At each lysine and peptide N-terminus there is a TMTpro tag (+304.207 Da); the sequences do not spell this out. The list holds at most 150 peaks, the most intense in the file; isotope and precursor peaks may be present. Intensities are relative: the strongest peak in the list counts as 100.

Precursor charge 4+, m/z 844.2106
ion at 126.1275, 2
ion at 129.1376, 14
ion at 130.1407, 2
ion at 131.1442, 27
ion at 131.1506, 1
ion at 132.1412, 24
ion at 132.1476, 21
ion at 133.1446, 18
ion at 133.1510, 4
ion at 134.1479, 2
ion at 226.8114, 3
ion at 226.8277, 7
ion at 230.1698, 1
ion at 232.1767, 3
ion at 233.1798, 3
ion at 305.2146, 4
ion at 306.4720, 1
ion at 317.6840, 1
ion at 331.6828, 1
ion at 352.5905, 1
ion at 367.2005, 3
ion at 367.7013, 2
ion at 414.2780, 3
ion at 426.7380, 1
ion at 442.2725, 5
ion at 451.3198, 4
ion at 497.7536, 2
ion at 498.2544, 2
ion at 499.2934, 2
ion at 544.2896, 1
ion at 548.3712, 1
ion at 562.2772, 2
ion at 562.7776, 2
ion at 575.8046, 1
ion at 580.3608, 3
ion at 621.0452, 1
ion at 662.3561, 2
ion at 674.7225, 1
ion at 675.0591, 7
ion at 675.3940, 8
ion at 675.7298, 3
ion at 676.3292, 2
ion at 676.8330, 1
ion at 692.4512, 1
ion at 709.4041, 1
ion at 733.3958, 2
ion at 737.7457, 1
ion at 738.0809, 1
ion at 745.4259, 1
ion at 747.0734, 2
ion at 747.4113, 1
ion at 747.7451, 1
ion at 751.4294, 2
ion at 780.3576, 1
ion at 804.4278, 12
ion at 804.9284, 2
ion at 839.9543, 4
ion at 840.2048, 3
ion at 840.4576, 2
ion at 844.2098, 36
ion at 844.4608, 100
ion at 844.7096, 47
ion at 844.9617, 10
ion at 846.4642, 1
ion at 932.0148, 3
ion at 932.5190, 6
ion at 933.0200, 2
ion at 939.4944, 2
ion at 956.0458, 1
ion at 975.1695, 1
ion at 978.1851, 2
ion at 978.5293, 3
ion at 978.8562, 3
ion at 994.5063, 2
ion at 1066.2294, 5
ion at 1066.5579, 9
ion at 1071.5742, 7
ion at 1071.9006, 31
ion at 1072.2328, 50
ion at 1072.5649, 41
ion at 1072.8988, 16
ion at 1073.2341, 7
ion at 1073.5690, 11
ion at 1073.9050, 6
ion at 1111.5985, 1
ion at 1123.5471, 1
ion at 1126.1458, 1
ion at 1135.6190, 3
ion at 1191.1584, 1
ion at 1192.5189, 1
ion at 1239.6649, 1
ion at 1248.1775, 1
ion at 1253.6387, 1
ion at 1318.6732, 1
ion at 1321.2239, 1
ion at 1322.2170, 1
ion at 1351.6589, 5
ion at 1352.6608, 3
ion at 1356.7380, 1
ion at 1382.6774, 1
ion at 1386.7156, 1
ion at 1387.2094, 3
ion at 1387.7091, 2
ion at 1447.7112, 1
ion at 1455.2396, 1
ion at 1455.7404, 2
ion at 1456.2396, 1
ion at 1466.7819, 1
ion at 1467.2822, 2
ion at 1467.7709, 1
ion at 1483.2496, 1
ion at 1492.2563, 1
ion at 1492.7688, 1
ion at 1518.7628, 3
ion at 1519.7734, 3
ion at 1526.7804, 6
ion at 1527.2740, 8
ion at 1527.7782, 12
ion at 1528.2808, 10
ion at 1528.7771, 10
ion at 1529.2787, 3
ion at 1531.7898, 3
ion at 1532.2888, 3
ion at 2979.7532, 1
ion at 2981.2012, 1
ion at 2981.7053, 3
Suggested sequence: HGYAFNELDLGKREPVTEEEK, 99%
Molecular formula: C132[13C]21H240N32[15N]6O46
Calculated monoisotopic mass: 3372.8136 Da
Precursor error: -0.1 ppm
Intensity explained: 55%
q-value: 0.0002
Neutral mass: 3372.813 Da
Order taken from the database: F5-N6, L8-D9, L10-E14, P15-V16, T17-E18
Peak annotations: 126.1275 is reporter, 129.1376 is reporter, 130.1407 is reporter, 131.1442 is reporter, 131.1506 is reporter, 132.1412 is reporter, 132.1476 is reporter, 133.1446 is reporter, 133.1510 is reporter, 134.1479 is reporter, 305.2146 is cleaved tag, 331.6828 is b(3)^2, 367.2005 is b(4)^2, 367.7013 is b(4)^2 M+1, 414.2780 is a(1), 442.2725 is b(1), 451.3198 is y(1), 497.7536 is b(6)^2, 498.2544 is b(6)^2 M+1, 499.2934 is b(2), 562.2772 is b(7)^2, 562.7776 is b(7)^2 M+1, 580.3608 is y(2), 662.3561 is b(3), 675.0591 is y(12)^3, 675.3940 is y(12)^3 M+1, 675.7298 is y(12)^3 M+2, 676.3292 is b(9)^2, 676.8330 is b(9)^2 M+1, 709.4041 is y(3), 733.3958 is b(4), 747.0734 is b(14)^3, 747.4113 is b(14)^3 M+1, 747.7451 is b(14)^3 M+2, 839.9543 is parent-NH3^4, 840.2048 is parent-NH3^4 M+1, 840.4576 is parent-NH3^4 M+2, 844.2098 is parent^4, 844.4608 is parent^4 M+1, 844.7096 is parent^4 M+2, 844.9617 is parent^4 M+3, 939.4944 is y(5), 975.1695 is b(20)^3, 978.1851 is y(20)^3, 994.5063 is b(6), 1111.5985 is b(14)-NH3^2, 1123.5471 is b(7), 1126.1458 is y(14)^2, 1135.6190 is y(7), 1321.2239 is y(17)^2, 1351.6589 is b(9), 1352.6608 is b(9) M+1, 1356.7380 is y(18)^2, 1447.7112 is b(10)-NH3, 1466.7819 is y(20)^2, 1467.2822 is y(20)^2 M+1

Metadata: The protein sample was treated with trypsin for digestion. Acquisition instrument: Orbitrap Fusion Lumos.